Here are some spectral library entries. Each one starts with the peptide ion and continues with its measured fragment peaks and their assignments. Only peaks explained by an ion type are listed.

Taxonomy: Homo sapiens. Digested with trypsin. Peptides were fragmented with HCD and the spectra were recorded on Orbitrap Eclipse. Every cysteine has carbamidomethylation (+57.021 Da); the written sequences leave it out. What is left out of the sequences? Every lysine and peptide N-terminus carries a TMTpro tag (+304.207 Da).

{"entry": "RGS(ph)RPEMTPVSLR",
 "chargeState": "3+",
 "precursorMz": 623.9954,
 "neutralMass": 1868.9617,
 "data": [[158.092, 2, "y1-NH3"], [175.119, 12, "y1"], [305.214, 3, "cleaved tag"], [358.208, 2, "y3-NH3"], [372.234, 4, "b4-H3PO4++"], [485.281, 3, "b6-H3PO4++"], [571.355, 5, "y5"], [591.334, 100, "precursor-H3PO4+++"], [593.322, 2, "y10++"], [601.324, 2, "b8-H3PO4++"], [656.343, 2, "y12-H3PO4++"], [672.402, 2, "y6"], [699.385, 2, "b10-H3PO4++"], [742.901, 5, "b11-H3PO4++"], [803.442, 4, "y7"], [914.474, 1, "y8-H2O"], [932.483, 1, "y8"], [1011.526, 2, "y9-H2O"], [1029.536, 12, "y9"]]}
Estimated confidence: near certain

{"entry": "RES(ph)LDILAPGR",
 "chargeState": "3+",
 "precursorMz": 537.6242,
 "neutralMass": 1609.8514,
 "data": [[155.081, 4, "PG internal"], [158.092, 4, "y1-NH3"], [175.118, 16, "y1"], [215.113, 4, "y2-NH3"], [231.161, 8, "b1++"], [232.140, 2, "y2"], [295.682, 6, "b2++"], [305.214, 3, "cleaved tag"], [312.166, 33, "y3-NH3"], [329.192, 25, "y3"], [330.193, 39, "b3-H3PO4++"], [379.181, 3, "b3++"], [383.203, 6, "y4-NH3"], [386.735, 9, "b4-H3PO4++"], [400.229, 25, "y4"], [444.248, 55, "b5-H3PO4++"], [493.237, 22, "b5++"], [500.790, 8, "b6-H3PO4++"], [504.964, 100, "precursor-H3PO4+++"], [513.313, 29, "y5"], [549.779, 5, "b6++"], [557.332, 12, "b7-H3PO4++"], [573.331, 4, "b2-NH3"], [592.850, 10, "b8-H3PO4++"], [606.322, 2, "b7++"], [626.396, 53, "y6"], [724.395, 2, "y7-NH3"], [741.423, 15, "y7"], [854.506, 10, "y8"], [887.487, 3, "b5-H3PO4"], [923.527, 9, "y9-H3PO4"], [1000.571, 2, "b6-H3PO4"], [1052.568, 9, "y10-H3PO4"]]}
Estimated confidence: near certain

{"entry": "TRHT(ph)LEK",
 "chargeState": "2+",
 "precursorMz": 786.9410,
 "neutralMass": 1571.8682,
 "data": [[305.214, 5, "cleaved tag"], [451.320, 5, "y1"], [545.337, 1, "b2-NH3"], [562.362, 5, "b2"], [580.363, 2, "y2"], [671.426, 2, "a3"], [682.395, 1, "b3-NH3"], [693.446, 6, "y3"], [699.421, 2, "b3"], [737.951, 100, "precursor-H3PO4++"], [776.482, 3, "y4-H3PO4"], [782.459, 14, "b4-H3PO4"], [895.540, 2, "b5-H3PO4"], [913.543, 3, "y5-H3PO4"], [1024.584, 5, "b6-H3PO4"]]}
Estimated confidence: near certain

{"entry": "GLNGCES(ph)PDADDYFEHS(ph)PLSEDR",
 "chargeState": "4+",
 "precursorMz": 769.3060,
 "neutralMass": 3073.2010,
 "data": [[110.071, 33, "H immonium"], [120.081, 17, "F immonium"], [136.075, 26, "Y immonium"], [172.071, 25, "NG internal"], [175.119, 52, "y1"], [185.092, 8, "PD-CO internal"], [187.071, 6, "DA internal"], [213.086, 18, "PD internal"], [273.119, 6, "y2-NH3"], [284.124, 7, "PDA internal"], [285.155, 5, "LNG internal"], [290.145, 32, "y2"], [302.098, 10, "DAD internal"], [305.214, 7, "cleaved tag"], [362.235, 93, "b1"], [399.151, 9, "PDAD internal"], [417.125, 6, "DADD internal"], [419.188, 10, "y3"], [447.325, 24, "a2"], [461.722, 21, "y8-H3PO4++"], [475.320, 100, "b2"], [488.209, 5, "y4-H2O"], [506.220, 30, "y4"], [510.710, 11, "y8++"], [514.177, 10, "PDADD internal"], [561.368, 6, "a3"], [589.362, 57, "b3"], [599.777, 6, "y10-H3PO4++"], [600.275, 8, "y10-H3PO4++ 13C"], [619.303, 7, "y5"], [628.373, 13, "b4-H2O"], [646.384, 62, "b4"], [681.310, 6, "y11-H3PO4++"], [698.345, 9, "y6-H2O"], [716.356, 97, "y6"], [738.822, 5, "y12-H3PO4++"], [739.324, 6, "y12-H3PO4++ 13C"], [778.419, 17, "a5"], [785.377, 32, "y7-H3PO4"], [789.387, 9, "b5-NH3"], [806.414, 24, "b5"], [831.853, 7, "y14-H3PO4++"], [880.850, 5, "y14++"], [881.346, 9, "y14++ 13C"], [922.435, 38, "y8-H3PO4"], [1004.477, 12, "b7-H3PO4"], [1051.477, 17, "y9-H3PO4"], [1198.544, 10, "y10-H3PO4"], [1199.547, 14, "y10-H3PO4 13C"]]}
Estimated confidence: near certain

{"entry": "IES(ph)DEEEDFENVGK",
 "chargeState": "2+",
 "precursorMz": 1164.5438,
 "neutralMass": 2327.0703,
 "data": [[120.080, 8, "F immonium"], [305.214, 70, "cleaved tag"], [390.303, 47, "a1"], [418.298, 72, "b1"], [451.319, 34, "y1"], [508.340, 100, "y2"], [519.345, 4, "a2"], [547.340, 26, "b2"], [607.409, 25, "y3"], [616.361, 13, "b3-H3PO4"], [721.451, 24, "y4"], [731.387, 28, "b4-H3PO4"], [850.493, 7, "y5"], [860.429, 7, "b5-H3PO4"], [989.472, 8, "b6-H3PO4"], [997.560, 13, "y6"], [1112.586, 4, "y7"], [1118.516, 3, "b7-H3PO4"], [1233.541, 11, "b8-H3PO4"]]}
Estimated confidence: near certain